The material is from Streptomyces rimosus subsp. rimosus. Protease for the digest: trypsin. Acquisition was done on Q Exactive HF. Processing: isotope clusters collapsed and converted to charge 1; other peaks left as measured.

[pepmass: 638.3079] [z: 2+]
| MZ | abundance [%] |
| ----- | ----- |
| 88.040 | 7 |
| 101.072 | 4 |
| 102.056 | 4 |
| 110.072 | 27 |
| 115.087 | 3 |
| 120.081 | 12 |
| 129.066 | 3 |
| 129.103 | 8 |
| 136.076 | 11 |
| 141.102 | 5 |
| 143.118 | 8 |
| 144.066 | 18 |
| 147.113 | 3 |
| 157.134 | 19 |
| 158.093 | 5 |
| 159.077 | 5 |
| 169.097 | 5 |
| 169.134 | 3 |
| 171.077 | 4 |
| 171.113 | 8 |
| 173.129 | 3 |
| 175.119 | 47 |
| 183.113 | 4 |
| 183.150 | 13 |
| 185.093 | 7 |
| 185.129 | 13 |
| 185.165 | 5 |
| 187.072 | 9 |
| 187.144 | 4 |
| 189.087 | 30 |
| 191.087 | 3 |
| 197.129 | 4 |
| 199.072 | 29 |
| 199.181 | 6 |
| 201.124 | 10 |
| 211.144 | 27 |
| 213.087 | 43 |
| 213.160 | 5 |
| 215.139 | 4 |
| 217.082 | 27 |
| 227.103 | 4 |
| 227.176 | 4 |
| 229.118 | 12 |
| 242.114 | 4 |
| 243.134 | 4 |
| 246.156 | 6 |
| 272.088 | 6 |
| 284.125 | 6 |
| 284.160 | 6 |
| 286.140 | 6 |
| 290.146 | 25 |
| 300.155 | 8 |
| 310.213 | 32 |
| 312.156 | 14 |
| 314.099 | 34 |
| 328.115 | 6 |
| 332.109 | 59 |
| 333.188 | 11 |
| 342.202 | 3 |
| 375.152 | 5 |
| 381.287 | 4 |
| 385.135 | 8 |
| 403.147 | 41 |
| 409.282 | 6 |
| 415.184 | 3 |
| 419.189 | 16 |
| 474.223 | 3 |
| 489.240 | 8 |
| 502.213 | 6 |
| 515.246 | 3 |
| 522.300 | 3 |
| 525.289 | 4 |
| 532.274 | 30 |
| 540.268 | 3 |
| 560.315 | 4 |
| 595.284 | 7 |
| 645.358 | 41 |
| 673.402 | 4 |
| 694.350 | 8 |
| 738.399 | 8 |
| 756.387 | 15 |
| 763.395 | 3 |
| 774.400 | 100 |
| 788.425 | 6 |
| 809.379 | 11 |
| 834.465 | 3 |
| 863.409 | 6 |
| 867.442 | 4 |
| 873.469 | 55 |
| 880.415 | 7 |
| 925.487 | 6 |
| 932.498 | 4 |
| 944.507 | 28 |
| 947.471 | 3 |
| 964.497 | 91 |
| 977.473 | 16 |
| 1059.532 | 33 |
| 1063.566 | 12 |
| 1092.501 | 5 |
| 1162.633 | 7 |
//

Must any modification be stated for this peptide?
Negative.

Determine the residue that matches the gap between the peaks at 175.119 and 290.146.
The gap amounts to 115.027; the matching residue is aspartate (D) at residue mass 115.027.

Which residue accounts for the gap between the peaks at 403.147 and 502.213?
The difference is 99.066, which corresponds to valine (V), residue mass 99.068.

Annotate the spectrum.
175.119 y1
290.146 y2
419.189 y3
532.274 y4
645.358 y5
774.400 y6
873.469 y7
944.507 y8
1059.532 y9
217.082 b2
332.109 b3
403.147 b4
502.213 b5
158.093 y1-NH3
515.246 y4-NH3
756.387 y6-H2O
199.072 b2-H2O
314.099 b3-H2O
385.135 b4-H2O
88.040 a1
189.087 a2
375.152 a4
474.223 a5
143.118 internal-AV-CO
159.077 internal-DA-CO
171.113 internal-AV
187.072 internal-DA
199.181 internal-LL-CO
201.124 internal-VE-CO
215.139 internal-EL-CO
227.176 internal-LL
229.118 internal-VE
243.134 internal-EL
286.140 internal-DAV
300.155 internal-AVE
342.202 internal-VEL
415.184 internal-DAVE
102.056 imm(E)

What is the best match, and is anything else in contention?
{"DTDAVELLEDR": "firm"}

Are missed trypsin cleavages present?
Missed cleavages: none.